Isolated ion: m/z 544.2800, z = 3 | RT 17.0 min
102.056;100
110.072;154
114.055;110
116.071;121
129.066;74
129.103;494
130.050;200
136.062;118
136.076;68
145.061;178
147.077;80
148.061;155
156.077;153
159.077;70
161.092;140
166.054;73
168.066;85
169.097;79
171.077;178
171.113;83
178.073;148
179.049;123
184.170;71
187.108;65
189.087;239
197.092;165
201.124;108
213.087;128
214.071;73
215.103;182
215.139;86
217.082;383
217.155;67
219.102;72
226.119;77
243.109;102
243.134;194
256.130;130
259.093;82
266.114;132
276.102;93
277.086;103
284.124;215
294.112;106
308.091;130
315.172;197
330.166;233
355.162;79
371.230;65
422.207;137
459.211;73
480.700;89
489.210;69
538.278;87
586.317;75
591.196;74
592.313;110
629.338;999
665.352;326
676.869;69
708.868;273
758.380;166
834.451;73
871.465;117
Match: [Acetyl]-ATSASSHLNKGIKQM[Oxidation]
Confidence: firm, 99%
PTMs: acetylation on the N-terminus and oxidation on M15
Elemental formula: C67H115N21O24S
Precursor error: +2.3 ppm
Bonds covered: 9 of 14
From protein: Glutamine synthetase (Glul, P15105)
Protein positions: 2-16
Measured neutral mass: 1629.818 Da
Order taken from the database: A4-S5, S6-L8, N9-K10, G11-I12
Matched peaks:
m/z 166.054: y1
m/z 294.112: y2
m/z 422.207: y3
m/z 592.313: y5
m/z 834.451: y7
m/z 586.317: y10(2+)
m/z 665.352: y12(2+)
m/z 708.868: y13(2+)
m/z 114.055: b1
m/z 215.103: b2
m/z 102.056: y1-CH4SO
m/z 276.102: y2-H2O
m/z 277.086: y2-NH3
m/z 676.869: y13-CH4SO(2+)
m/z 197.092: b2-H2O
m/z 284.124: b3-H2O
m/z 355.162: b4-H2O
m/z 187.108: a2
m/z 538.278: prec-H2O(3+)
m/z 110.072: imm. H

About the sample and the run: The sample comes from Mus musculus. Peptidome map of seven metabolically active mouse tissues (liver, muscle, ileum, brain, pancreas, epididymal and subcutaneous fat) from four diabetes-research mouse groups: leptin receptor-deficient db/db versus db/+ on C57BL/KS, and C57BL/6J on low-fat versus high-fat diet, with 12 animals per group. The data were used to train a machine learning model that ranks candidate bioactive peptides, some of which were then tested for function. No protease digestion was performed before the peptides were measured. Fragmentation mode: HCD.